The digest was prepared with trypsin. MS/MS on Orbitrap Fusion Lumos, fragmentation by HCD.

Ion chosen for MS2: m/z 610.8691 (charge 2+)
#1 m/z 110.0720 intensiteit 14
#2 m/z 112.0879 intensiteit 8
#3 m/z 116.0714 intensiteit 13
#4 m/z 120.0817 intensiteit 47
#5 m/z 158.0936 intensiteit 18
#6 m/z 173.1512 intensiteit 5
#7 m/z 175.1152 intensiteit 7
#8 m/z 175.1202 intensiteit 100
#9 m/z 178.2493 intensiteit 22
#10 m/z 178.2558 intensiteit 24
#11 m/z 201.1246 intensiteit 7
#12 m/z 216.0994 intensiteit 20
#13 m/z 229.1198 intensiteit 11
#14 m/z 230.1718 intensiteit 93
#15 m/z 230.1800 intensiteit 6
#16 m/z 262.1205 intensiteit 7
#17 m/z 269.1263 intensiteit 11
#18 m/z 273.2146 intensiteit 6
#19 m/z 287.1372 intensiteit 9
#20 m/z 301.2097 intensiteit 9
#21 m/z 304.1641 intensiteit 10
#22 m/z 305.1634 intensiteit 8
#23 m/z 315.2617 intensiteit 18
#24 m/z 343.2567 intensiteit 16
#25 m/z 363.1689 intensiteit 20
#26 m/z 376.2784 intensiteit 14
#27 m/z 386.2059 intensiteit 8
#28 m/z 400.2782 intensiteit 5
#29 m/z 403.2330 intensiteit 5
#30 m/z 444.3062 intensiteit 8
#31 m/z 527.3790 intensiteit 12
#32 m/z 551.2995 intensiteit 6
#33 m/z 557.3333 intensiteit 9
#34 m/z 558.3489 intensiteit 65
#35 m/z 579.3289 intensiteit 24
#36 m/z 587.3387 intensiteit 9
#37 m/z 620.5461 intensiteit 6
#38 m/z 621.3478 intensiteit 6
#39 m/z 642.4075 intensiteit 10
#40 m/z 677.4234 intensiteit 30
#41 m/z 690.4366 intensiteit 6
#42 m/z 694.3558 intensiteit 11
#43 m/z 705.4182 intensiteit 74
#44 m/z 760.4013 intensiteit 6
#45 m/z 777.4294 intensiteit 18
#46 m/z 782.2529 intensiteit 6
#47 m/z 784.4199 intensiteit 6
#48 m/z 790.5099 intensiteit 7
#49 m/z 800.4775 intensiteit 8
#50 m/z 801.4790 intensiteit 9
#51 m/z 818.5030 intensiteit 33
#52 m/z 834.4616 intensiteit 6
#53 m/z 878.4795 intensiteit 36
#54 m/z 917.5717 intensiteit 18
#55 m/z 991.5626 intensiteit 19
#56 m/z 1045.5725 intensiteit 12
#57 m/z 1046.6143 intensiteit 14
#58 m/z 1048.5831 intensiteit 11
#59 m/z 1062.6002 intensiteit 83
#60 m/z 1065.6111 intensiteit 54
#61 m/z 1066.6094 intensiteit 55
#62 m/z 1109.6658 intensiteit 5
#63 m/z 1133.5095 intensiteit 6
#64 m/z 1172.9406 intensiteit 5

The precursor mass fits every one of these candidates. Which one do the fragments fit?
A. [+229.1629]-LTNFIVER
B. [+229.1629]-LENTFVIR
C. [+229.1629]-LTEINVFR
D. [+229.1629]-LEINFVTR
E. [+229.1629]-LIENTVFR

[+229.1629]-LTNFIVER, choice A.

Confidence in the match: 99%
Fragment annotation:
y(1)	175.1202
tag ion	230.1718
b(4)	705.4182
b(3)	558.3489
imm. F	120.0817
y(7)	878.4795
b(5)	818.5030
a(4)	677.4234
internal TNF	363.1689
internal TN	216.0994
y(6)	777.4294
y(1)-NH3	158.0936
a(1)	315.2617
b(6)	917.5717
b(1)	343.2567
b(7)	1046.6143
internal VE	229.1198
y(2)	304.1641
b(5)-NH3	801.4790
y(2)-NH3	287.1372
imm. R-NH3	112.0879
b(2)	444.3062
y(3)-NH3	386.2059
a(5)	790.5099
internal VE-CO	201.1246
internal NF	262.1205
y(6)-NH3	760.4013
y(3)	403.2330